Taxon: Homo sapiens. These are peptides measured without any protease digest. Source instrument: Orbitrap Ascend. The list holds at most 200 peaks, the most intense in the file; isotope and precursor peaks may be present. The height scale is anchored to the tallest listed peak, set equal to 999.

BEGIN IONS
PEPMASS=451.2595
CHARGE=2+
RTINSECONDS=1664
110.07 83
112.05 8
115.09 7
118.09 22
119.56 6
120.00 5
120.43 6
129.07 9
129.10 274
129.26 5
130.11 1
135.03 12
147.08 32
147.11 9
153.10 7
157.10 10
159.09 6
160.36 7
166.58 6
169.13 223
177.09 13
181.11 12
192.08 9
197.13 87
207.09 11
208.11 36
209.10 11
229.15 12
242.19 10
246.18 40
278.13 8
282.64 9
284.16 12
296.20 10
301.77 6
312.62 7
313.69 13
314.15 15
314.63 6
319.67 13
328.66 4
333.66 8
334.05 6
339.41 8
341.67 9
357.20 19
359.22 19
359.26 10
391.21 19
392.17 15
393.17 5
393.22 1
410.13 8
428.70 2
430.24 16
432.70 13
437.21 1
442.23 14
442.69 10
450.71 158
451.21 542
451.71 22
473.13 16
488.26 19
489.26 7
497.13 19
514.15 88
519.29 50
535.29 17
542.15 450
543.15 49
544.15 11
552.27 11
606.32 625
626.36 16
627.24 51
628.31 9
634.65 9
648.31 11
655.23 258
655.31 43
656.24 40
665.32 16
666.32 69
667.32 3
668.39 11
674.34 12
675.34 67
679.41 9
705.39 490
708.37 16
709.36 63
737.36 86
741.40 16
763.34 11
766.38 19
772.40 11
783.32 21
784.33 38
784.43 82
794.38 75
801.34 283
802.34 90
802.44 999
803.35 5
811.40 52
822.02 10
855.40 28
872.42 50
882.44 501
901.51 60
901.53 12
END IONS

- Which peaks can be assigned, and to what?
  177.09 y2 +SA
519.29 y5 +SRV
606.32 y6 +S
705.39 y7 +V
802.44 y8 +P
197.13 b2 +VP
296.20 b3 +V
626.36 b6 +SSR
313.69 b6^2
784.43 y8-18
169.13 a2
901.51 parent
284.16 int PVS
430.24 int VSSR

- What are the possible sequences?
  VPVSSRVSA
Confidence in the match: 0.99